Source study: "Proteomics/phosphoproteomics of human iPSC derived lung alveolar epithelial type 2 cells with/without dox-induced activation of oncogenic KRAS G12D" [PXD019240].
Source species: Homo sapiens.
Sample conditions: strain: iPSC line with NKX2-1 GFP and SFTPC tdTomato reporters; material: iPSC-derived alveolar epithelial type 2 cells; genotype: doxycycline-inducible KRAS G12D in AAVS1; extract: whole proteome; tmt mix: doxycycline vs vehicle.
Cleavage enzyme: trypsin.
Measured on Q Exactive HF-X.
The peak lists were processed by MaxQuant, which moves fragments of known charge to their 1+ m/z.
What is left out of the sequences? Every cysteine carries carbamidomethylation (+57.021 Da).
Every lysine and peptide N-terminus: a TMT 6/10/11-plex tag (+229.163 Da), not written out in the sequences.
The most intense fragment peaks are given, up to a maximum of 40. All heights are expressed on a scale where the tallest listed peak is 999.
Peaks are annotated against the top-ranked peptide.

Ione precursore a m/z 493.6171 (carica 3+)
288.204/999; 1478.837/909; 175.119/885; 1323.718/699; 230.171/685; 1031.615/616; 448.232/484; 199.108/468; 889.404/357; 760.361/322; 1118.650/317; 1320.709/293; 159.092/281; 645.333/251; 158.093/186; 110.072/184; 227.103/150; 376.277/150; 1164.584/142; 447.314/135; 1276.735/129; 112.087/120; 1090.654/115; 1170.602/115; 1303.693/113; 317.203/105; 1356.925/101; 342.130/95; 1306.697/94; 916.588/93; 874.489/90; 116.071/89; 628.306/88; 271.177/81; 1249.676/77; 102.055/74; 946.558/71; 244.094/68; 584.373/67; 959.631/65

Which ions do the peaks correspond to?
Imm-E at 102.055 | Imm-R-NH3 at 112.087 | y_1-NH3+ at 158.093 | Imm-W at 159.092 | y_1+ at 175.119 | tag ion at 230.171 | b_1+ at 317.203 | y_3+ at 448.232 | b_4+ at 916.588 | b_5+ at 1031.615 | a_6+ at 1090.654 | b_6+ at 1118.650 | prec+ at 1478.837

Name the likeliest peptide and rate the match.
SLEKDSWR
Reliability: confident

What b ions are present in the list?
b1, b4, b5 and b6.

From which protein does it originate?
Cingulin (CGN, Q9P2M7), residues 1151 to 1158.

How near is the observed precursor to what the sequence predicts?
A theoretical m/z of 493.6171 puts the error at 0.0 ppm.